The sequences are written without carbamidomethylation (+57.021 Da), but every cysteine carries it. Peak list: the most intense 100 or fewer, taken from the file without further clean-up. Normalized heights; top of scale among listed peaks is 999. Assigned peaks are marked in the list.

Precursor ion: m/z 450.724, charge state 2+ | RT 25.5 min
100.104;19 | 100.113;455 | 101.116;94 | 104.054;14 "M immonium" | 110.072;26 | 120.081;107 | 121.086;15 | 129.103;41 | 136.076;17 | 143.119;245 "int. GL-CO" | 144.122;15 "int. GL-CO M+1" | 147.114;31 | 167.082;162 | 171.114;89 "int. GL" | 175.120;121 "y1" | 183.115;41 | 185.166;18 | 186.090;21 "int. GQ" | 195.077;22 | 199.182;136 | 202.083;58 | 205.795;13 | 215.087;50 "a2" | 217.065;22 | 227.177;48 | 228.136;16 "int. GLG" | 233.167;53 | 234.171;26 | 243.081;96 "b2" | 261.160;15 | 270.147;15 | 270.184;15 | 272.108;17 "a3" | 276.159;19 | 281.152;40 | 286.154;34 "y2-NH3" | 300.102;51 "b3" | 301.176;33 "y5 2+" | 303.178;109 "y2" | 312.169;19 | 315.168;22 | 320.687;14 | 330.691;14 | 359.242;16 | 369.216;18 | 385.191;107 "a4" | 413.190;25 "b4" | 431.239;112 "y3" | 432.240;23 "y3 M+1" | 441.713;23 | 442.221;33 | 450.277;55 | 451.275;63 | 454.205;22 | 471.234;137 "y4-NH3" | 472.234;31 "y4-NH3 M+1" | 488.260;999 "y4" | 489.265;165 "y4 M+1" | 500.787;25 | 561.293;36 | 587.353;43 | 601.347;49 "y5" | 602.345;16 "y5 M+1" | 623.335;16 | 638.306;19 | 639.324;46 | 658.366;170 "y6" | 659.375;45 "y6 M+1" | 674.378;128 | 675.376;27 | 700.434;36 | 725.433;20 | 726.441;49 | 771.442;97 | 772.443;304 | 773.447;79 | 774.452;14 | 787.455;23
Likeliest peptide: [-17.0265]-QMGLGQQR
Certainty: 99%
PTMs: cyclisation to pyroglutamate on the N-terminus; Elemental formula: C36H61N13O12S; Monoisotopic mass: 899.4283 Da; Cleavages seen: 6 of 7; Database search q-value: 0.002; Observed mass: 899.433 Da

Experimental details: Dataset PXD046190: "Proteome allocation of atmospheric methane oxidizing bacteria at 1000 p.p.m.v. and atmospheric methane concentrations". The study's record names Methylocystis rosea SV97 and Methylocapsa palsarum. The study asks how atmospheric methane-oxidizing bacteria adjust their proteome to grow on air. Filter cultures of three strains (Methylocapsa gorgona MG08, Methylocystis rosea SV97, Methylocapsa palsarum NE2) were grown on air (~1.9 p.p.m.v. CH4) for seven months or on ~1000 p.p.m.v. CH4 in air for two weeks. Their proteomes were compared by label-free LC-MS/MS. The sample: strain: MG08; material: cells from filter culture. Proteins were digested with trypsin. Spectra were acquired by HCD fragmentation; the instrument was Orbitrap Exploris 480.